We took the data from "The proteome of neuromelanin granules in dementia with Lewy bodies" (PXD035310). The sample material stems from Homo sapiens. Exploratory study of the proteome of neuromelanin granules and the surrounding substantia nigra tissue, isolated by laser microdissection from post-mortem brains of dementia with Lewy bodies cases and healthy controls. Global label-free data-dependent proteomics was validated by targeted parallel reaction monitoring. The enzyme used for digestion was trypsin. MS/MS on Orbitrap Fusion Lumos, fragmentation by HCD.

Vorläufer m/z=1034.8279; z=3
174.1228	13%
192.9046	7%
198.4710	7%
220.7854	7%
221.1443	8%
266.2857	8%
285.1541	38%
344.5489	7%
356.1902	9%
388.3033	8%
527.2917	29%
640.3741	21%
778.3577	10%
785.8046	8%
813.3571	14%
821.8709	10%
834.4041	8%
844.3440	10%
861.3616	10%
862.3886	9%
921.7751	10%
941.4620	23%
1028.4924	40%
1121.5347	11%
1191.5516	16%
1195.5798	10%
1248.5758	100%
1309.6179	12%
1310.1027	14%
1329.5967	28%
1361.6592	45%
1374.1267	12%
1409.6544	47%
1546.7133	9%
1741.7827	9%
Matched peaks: 285.1541: b2, 356.1902: b3, 527.2917: y5, 640.3741: y6, 778.3577: b14^2+, 813.3571: b15-17^2+, 821.8709: b15^2+, 844.3440: b7-17, 861.3616: b7, 862.3886: b16-18^2+, 941.4620: y9, 1028.4924: y10, 1121.5347: y22^2+, 1191.5516: y11, 1248.5758: y12, 1309.6179: y25^2+, 1329.5967: b12, 1361.6592: y13, 1374.1267: y26^2+, 1409.6544: y27^2+, 1741.7827: b16
First choice: [Carbamidomethyl]-VQAENDFGKGPEPESVIGYSGEDLPSAPR, 0.40 or other, 0.60
Neutral mass: 3101.462 Da